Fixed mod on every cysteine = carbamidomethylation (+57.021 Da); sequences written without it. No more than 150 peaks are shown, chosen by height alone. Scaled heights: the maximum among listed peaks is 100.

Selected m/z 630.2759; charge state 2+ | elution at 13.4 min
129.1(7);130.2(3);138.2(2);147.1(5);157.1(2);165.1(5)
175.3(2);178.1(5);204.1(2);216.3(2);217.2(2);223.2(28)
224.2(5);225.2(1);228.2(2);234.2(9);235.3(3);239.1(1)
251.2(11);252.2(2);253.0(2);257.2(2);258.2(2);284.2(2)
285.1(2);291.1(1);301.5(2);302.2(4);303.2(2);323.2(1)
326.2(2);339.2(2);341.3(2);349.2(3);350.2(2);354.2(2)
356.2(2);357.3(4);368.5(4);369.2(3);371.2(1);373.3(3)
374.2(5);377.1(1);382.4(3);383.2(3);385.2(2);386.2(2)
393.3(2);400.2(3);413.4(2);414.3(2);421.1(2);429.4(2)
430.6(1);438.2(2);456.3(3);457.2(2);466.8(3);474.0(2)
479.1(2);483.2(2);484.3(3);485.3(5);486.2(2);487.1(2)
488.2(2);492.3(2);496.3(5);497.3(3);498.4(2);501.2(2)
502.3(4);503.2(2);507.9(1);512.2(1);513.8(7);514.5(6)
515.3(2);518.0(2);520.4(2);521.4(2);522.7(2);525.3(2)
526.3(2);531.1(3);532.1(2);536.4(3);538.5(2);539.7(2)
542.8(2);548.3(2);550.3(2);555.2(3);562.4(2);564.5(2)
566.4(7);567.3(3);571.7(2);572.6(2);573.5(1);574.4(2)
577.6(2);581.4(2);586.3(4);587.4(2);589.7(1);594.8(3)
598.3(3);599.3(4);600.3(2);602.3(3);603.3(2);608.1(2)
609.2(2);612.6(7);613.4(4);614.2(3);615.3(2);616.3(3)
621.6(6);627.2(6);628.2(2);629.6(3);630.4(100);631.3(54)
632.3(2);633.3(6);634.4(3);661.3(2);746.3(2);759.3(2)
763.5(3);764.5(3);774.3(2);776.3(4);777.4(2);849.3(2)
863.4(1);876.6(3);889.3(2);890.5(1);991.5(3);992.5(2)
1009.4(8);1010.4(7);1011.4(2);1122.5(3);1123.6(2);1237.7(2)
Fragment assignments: y1-H2O+ = 129.1, y1+ = 147.1, a2+ = 223.2, y2+ = 234.2, b2+ = 251.2, y3+ = 349.2, a3+ = 383.2, y4+ = 496.3, a5+ = 599.3, y5-NH3+ = 616.3, precursor-H2O++ = 621.6, b5+ = 627.2, b5+ isotope = 628.2, y5+ = 633.3, y5+ isotope = 634.4, b6-H2O+ = 746.3, y7+ = 849.3, y8-H2O+ = 991.5, y8-H2O+ isotope = 992.5, y8+ = 1009.4, y9+ = 1122.5, y9+ isotope = 1123.6
Best hit: HICSEHFDSK
Confidence: 0.99
PTMs: only the fixed ones; Formula: C53H78N16O18S; Theoretical neutral mass: 1258.5401 Da; Error: -2.2 ppm; Cleavages seen: 8 of 9; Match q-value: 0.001; Protein match: 26S proteasome non-ATPase regulatory subunit 2 (PSMD2, Q13200); Organism: Homo sapiens; Observed mass: 1258.537 Da; Specificity: one end was not made by the enzyme; Residues whose order the peaks leave open: S4-E5

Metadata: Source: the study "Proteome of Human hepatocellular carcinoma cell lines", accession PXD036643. This one is from Homo sapiens. Sample conditions: run type: fraction series; strain: HCCLM3; material: cultured cells; health: hepatocellular carcinoma; medium: DMEM with 10% fetal bovine serum; extract: whole-cell lysate tryptic peptides, high-pH reversed-phase fractionated; fraction: 2. Proteolytic enzyme: trypsin. Measured on Q Exactive HF (HCD). Fragment m/z values are accurate only to about 0.5.